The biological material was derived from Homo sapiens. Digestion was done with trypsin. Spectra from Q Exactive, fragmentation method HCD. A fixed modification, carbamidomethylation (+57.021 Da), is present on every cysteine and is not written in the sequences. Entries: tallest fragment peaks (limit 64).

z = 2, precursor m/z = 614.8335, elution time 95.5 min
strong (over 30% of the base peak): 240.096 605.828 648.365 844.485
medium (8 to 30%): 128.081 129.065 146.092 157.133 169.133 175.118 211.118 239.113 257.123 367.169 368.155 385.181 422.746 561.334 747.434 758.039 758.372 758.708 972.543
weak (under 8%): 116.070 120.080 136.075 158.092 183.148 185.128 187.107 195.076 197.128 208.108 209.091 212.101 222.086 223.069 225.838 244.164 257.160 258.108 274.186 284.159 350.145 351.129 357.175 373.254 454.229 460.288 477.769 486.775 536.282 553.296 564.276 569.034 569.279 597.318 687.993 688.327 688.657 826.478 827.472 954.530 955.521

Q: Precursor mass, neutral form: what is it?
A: (m/z − 1.00728) × 2 = 1227.652 Da.

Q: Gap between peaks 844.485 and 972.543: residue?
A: For a gap of 128.058, the match is glutamine (Q), with residue mass 128.059.

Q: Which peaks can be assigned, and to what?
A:
| m/z | ion |
|---|---|
| 175.118 | y1 +R |
| 274.186 | y2 +V |
| 373.254 | y3 +V |
| 460.288 | y4 +S |
| 561.334 | y5 +T |
| 648.365 | y6 +S |
| 747.434 | y7 +V |
| 844.485 | y8 +P |
| 422.746 | y8^2 |
| 972.543 | y9 +Q |
| 486.775 | y9^2 |
| 257.123 | b2 +QQ |
| 385.181 | b3 +Q |
| 158.092 | y1-17 |
| 257.160 | y2-17 |
| 826.478 | y8-18 |
| 954.530 | y9-18 |
| 955.521 | y9-17 |
| 477.769 | y9-18^2 |
| 239.113 | b2-18 |
| 240.096 | b2-17 |
| 367.169 | b3-18 |
| 368.155 | b3-17 |
| 564.276 | b5-17 |
| 605.828 | precursor-18^2 |
| 169.133 | internal-PV-28 |
| 187.107 | internal-VS |
| 197.128 | internal-PV |
| 284.159 | internal-PVS |

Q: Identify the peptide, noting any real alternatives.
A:
1. QQQPVSTSVVR 0.99

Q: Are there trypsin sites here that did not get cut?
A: No.

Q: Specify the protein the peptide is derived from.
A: AT-rich interactive domain-containing protein 2 (ARID2, Q68CP9), residues 613 to 623.

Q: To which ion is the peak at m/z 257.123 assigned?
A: The ion b2 gives the peak at m/z 257.123; it corresponds to the first 2 residues (QQ), charge 1+.

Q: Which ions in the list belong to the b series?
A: b2 and b3.